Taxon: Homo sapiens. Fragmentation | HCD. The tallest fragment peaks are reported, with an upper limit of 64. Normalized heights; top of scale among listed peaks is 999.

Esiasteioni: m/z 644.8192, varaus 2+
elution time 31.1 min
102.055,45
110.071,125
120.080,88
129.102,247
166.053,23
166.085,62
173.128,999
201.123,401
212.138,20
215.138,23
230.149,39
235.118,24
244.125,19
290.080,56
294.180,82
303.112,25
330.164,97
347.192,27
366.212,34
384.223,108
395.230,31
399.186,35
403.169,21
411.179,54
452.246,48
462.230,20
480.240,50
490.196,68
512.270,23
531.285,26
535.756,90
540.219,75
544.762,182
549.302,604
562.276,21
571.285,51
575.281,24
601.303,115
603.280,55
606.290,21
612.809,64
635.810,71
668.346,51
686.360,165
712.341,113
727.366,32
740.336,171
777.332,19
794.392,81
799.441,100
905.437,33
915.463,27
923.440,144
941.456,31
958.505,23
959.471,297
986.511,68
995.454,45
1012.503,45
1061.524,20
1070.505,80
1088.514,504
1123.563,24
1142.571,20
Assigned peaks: 166.085: y1, 294.180: y2, 395.230: y3, 452.246: y4, 549.302: y5, 686.360: y6, 799.441: y7, 959.471: y8, 480.240: y8^2, 1088.514: y9, 544.762: y9^2, 601.303: y10^2, 201.123: b2, 330.164: b3, 490.196: b4, 603.280: b5, 740.336: b6, 995.454: b9, 562.276: b10^2, 531.285: y5-H2O, 668.346: y6-H2O, 941.456: y8-H2O, 1070.505: y9-H2O, 535.756: y9-H2O^2, 173.128: a2, 575.281: a5, 712.341: a6, 635.810: precursor-H2O^2, 212.138: TK-H2O internal, 230.149: TK internal, 235.118: HP internal, 290.080: EC(cam) internal, 384.223: PGTK internal, 411.179: C(cam)LH internal, 540.219: EC(cam)LH internal, 102.055: imm. E, 110.071: imm. H, 120.080: imm. F
Interpretation: SLEC(cam)LHPGTKF
Chance of being right: 99%
Could also be: nothing close
Modifications: carbamidomethylation on C4 | Elemental formula: C57H89N15O17S | Calculated mass: 1287.6282 Da | Backbone bonds with an ion: 10 of 10 | Protein: Complement factor I (CFI, P05156) | Location: 90-100 | Residues the ladder does not order: none